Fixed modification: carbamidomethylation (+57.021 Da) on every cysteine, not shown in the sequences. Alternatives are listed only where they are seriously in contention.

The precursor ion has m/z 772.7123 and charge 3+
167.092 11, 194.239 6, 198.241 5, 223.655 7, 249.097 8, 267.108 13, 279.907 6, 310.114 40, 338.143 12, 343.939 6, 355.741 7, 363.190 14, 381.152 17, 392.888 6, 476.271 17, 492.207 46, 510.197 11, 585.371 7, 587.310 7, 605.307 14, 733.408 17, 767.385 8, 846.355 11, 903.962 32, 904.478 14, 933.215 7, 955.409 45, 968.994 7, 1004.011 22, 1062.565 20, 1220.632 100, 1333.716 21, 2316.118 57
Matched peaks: 363.19: y3, 476.27: y4, 605.31: y5, 733.41: y6, 1062.57: y9, 1220.63: y11, 1333.72: y12, 903.96: y17^2+, 1004.01: y19^2+, 310.11: b2, 381.15: b3, 510.20: b4, 846.36: b8, 492.21: b9^2+, 587.31: y5-H2O, 2316.12: precursor, 249.10: internal-EH-H2O, 267.11: internal-EH, 338.14: internal-HAE
Call: [+43.0058]-EHAEHAAGHLSADTIKEISEK (85%)
PTMs: carbamylation on the N-terminus | Cleavages seen: 11 of 20 | Protein match: Uncharacterized protein (NVIE_014250, A0A060HK41) | Residues: 69-89 | Taxon: Nitrososphaera viennensis | Order taken from the database: E1-H2, H5-G8, S11-A12, D13-I15, S19-K21

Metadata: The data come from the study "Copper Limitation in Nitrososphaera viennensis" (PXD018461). This one is from Nitrososphaera viennensis EN76. Sample details: strain: EN76; material: cells; treatment: copper limitation (TETA chelator); time: 13 days; extract: TRIzol protein extract. The proteins were cleaved with trypsin. Source instrument: Q Exactive Plus. Peaks come from MaxQuant's processed lists, in which most multiply charged fragments are given as 1+.